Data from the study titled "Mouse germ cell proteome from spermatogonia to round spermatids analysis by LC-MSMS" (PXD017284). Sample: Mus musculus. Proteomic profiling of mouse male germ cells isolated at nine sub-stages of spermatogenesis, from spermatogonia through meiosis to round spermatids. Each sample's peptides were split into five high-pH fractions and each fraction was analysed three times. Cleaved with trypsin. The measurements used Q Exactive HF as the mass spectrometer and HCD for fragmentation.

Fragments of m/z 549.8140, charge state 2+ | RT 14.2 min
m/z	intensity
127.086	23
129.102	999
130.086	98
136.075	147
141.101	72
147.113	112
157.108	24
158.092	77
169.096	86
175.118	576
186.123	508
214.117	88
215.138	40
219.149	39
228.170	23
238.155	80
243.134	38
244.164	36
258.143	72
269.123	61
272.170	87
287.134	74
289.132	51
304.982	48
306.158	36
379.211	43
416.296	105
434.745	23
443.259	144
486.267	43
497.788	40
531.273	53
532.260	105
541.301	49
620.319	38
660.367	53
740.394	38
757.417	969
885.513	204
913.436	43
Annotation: y(1) = 175.118, y(3) = 416.296, y(5) = 660.367, y(6) = 757.417, y(6)²⁺ = 379.211, y(7) = 885.513, y(7)²⁺ = 443.259, b(2) = 214.117, y(1)-H2O = 157.108, y(1)-NH3 = 158.092, y(6)-NH3 = 740.394, y(7)-NH3²⁺ = 434.745, a(2) = 186.123, precursor-NH3²⁺ = 541.301, int(VK) = 228.170
Peptide call: NVKPEDIKR
Confidence: very high
PTMs: none | Precursor error: -5.3 ppm | Explained intensity: 54% | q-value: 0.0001 | Order not shown by the fragments: N1-V2, E5-D6, I7-K8